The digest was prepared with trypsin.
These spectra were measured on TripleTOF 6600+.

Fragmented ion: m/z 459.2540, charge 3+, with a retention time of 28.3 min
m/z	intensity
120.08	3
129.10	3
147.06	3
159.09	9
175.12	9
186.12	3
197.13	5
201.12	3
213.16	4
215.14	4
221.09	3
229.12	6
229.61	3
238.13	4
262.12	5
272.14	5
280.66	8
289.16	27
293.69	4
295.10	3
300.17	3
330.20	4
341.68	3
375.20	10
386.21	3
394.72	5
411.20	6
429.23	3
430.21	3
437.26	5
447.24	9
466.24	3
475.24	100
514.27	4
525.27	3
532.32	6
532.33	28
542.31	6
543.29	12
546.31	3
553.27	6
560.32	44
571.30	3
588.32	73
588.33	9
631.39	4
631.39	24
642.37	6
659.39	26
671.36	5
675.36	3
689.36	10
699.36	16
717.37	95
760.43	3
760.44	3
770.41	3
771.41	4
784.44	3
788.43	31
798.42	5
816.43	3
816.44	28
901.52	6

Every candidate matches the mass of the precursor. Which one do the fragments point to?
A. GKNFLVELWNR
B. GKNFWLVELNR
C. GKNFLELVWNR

GKNFLVELWNR, choice A.

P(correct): 99%
Peak identities: immonium F 120.08; immonium W 159.09; y1 175.12; b2 186.12; int VE-CO 201.12; int LV 213.16; int VE 229.12; y3-NH3++ 229.61; y3++ 238.13; int NF 262.12; y2-NH3 272.14; b5++ 280.66; y2 289.16; b3 300.17; b6++ 330.20; int NFL 375.20; b7-NH3++ 386.21; b7++ 394.72; b4-H2O 429.23; b4-NH3 430.21; b4 447.24; y3 475.24; a5 532.33; b5-H2O 542.31; b5-NH3 543.29; b5 560.32; y4-NH3 571.30; y4 588.32; a6 631.39; b6-NH3 642.37; b6 659.39; y5-H2O 699.36; y5 717.37; a7 760.43; b7-H2O 770.41; b7-NH3 771.41; b7 788.43; y6-H2O 798.42; y6 816.44; b8 901.52